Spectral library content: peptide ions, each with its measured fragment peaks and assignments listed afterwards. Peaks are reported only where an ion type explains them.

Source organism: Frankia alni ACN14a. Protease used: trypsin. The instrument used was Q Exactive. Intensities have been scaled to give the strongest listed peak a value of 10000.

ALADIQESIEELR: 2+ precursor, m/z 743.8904
157.1336 (8447) [a2] / 158.0923 (362) [y1-NH3] /
175.1191 (2615) [y1] / 185.1286 (9463) [b2] /
187.0708 (461) [int(AD)] / 201.1234 (1152) [int(SI)] /
229.1179 (513) [int(DI)] / 242.1501 (838) [int(IQ)] /
256.1660 (1526) [b3] / 258.1082 (628) [int(QE)] /
288.2028 (2411) [y2] / 300.1553 (2766) [int(LAD)] /
353.1806 (425) [b4-H2O] / 357.1761 (323) [int(DIQ)] /
371.1925 (6411) [b4] / 413.2393 (322) [int(LADI)] /
417.2448 (1407) [y3] / 428.2137 (324) [int(ADIQ)] /
456.2812 (1376) [a5] / 484.2787 (849) [b5] /
493.2511 (735) [y8-H2O 2+] / 546.2886 (2036) [y4] /
659.3717 (1071) [y5] / 746.4044 (5610) [y6] /
857.4357 (729) [y7-H2O] / 875.4476 (6611) [y7] /
985.4919 (1311) [y8-H2O] / 986.4816 (2327) [y8-NH3] /
1003.5059 (10000) [y8] / 1116.5891 (3083) [y9] /
1214.5992 (379) [y10-NH3] / 1231.6169 (3501) [y10] /
1302.6556 (3782) [y11]
Probability correct: 0.99

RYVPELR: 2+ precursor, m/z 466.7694
70.0659 (1952) [immonium P] / 72.0815 (4221) [immonium V] /
84.0452 (525) [immonium E-H2O] / 86.0971 (4071) [immonium L/I] /
112.0872 (1128) [immonium R-NH3] / 157.1086 (1212) [y1-H2O] /
158.0926 (1197) [y1-NH3] / 175.1192 (4700) [y1] /
227.1020 (528) [int(PE)] / 258.6501 (349) [b4 2+] /
271.1761 (962) [y2-NH3] / 288.2030 (10000) [y2] /
303.1458 (513) [b2-NH3] / 391.2449 (547) [a3] /
419.2400 (1282) [b3] / 458.2569 (3344) [precursor-NH3 2+] /
497.2730 (487) [y4-NH3] / 514.2971 (924) [y4] /
613.3657 (622) [y5] / 617.3411 (2146) [a5] /
628.3080 (867) [b5-NH3] / 645.3362 (5735) [b5] /
730.4256 (434) [a6] / 758.4180 (685) [b6] /
776.4292 (989) [y6]
Probability correct: 0.99

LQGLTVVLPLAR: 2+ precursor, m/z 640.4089
101.0712 (411) [immonium Q] / 143.1183 (373) [int(GL-CO)] /
171.1135 (367) [int(GL)] / 173.1282 (515) [int(TV-CO)] /
175.1192 (2339) [y1] / 185.1643 (503) [int(VL-CO)] /
186.0876 (1074) [int(QG)] / 201.1237 (502) [int(TV)] /
213.1599 (519) [int(VL)] / 214.1553 (443) [a2] /
225.1236 (2068) [b2-NH3] / 242.1500 (5757) [b2] /
254.1503 (673) [int(GLT-H2O)] / 271.1763 (451) [a3] /
272.1592 (478) [int(GLT)] / 282.1446 (587) [b3-NH3] /
282.1808 (318) [int(PLA)] / 299.1716 (6147) [b3] /
384.2607 (1195) [y7 2+] / 439.2668 (1196) [y4-NH3] /
456.2932 (3384) [y4] / 569.3773 (2725) [y5] /
574.8609 (828) [y11-H2O 2+] / 668.4458 (5703) [y6] /
767.5145 (3796) [y7] / 868.5620 (8462) [y8] /
981.6505 (1137) [y9] / 1020.6590 (579) [y10-H2O] /
1038.6677 (10000) [y10] / 1149.6938 (352) [y11-NH3]
Probability correct: 0.99

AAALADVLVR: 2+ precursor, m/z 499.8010
72.0815 (3906) [immonium V] / 86.0971 (7612) [immonium L/I] /
115.0870 (4297) [a2] / 143.0816 (8926) [b2] /
157.1337 (3960) [int(AL-CO)] / 175.1192 (2935) [y1] /
185.1286 (2377) [int(AL)] / 185.1648 (1145) [int(VL-CO)] /
213.1608 (651) [int(VL)] / 214.1189 (7656) [b3] /
256.1659 (940) [int(AAL)] / 257.1611 (858) [y2-NH3] /
274.1876 (592) [y2] / 299.2080 (1102) [a4] /
327.2021 (1041) [b4] / 370.2434 (469) [y3-NH3] /
387.2718 (1059) [y3] / 399.2263 (429) [int(LADV)] /
486.3406 (3835) [y4] / 601.3671 (4651) [y5] /
672.4042 (10000) [y6] / 785.4890 (3245) [y7] /
856.5264 (2546) [y8]
Probability correct: 0.99

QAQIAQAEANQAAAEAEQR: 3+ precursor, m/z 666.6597
172.1080 (684) [a2] / 173.0926 (622) [int(AE-CO)] /
175.1190 (1886) [y1] / 182.0927 (614) [b2-H2O] /
183.0767 (1093) [b2-NH3] / 186.0874 (908) [int(AN)] /
200.1030 (2289) [b2] / 201.0871 (1757) [int(AE)] /
243.1093 (1050) [int(NQ)] / 272.1224 (688) [int(AEA)] /
286.1502 (687) [y2-NH3] / 303.1776 (3252) [y2] /
310.1504 (596) [b3-H2O] / 311.1348 (3765) [b3-NH3] /
313.1866 (895) [int(AQI)] / 314.1462 (820) [int(ANQ)] /
328.1614 (2292) [b3] / 423.2358 (834) [b4-H2O] /
424.2191 (2155) [b4-NH3] / 432.2206 (1046) [y3] /
441.2463 (1196) [b4] / 478.2346 (767) [y9-H2O 2+] /
495.2562 (1559) [b5-NH3] / 503.2573 (3696) [y4] /
512.2846 (1444) [b5] / 622.3358 (972) [b6-H2O] /
623.3192 (908) [b6-NH3] / 632.3006 (3250) [y5] /
640.3411 (1600) [b6] / 693.3738 (567) [b7-H2O] /
694.3556 (1151) [b7-NH3] / 703.3377 (6270) [y6] /
711.3814 (1169) [b7] / 774.3748 (10000) [y7] /
822.4124 (822) [b8-H2O] / 840.4175 (1018) [b8] /
845.4119 (6870) [y8] / 911.4565 (735) [b9] /
956.4503 (759) [y9-NH3] / 973.4721 (1171) [y9] /
1087.5150 (951) [y10] / 1158.5579 (581) [y11]
Probability correct: 0.99